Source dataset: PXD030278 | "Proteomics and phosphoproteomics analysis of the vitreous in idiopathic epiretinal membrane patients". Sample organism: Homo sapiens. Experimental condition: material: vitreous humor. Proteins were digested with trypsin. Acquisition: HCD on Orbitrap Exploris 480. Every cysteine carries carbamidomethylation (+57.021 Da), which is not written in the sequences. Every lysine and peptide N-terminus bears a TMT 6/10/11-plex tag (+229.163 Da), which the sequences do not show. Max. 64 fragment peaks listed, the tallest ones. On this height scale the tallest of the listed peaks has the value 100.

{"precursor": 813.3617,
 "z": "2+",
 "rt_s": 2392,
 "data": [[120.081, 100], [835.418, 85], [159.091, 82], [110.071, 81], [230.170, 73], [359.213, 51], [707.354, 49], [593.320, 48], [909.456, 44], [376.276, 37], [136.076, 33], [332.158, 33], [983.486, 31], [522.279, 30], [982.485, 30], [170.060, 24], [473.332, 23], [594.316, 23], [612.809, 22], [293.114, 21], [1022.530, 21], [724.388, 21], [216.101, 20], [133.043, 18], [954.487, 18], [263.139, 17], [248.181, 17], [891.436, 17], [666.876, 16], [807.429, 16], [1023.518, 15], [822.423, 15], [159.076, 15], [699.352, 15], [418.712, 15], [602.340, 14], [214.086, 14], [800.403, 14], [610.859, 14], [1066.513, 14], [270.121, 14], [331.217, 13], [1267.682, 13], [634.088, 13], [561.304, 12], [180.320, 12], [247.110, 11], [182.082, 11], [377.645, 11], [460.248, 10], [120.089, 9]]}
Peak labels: {"y1 +Y": 182.082, "b1 +E": 359.213, "b2 +Y": 522.279, "b3 +A": 593.320, "b4 +N": 707.354, "b5 +Q": 835.418, "b6 +F": 982.485, "y2-H2O": 293.114, "a1": 331.217, "a5": 807.429, "a6": 954.487, "immonium F": 120.081, "immonium Y": 136.076, "immonium W": 159.091, "tag ion": 230.170, "b6 isotope": 983.486}
Proposed sequence: EYANQFM[+15.9949]WEY
Probability: 60%
Runners-up: EYANQFMW[+15.9949]EY (35%)
Protein: Vitamin D-binding protein (GC, P02774)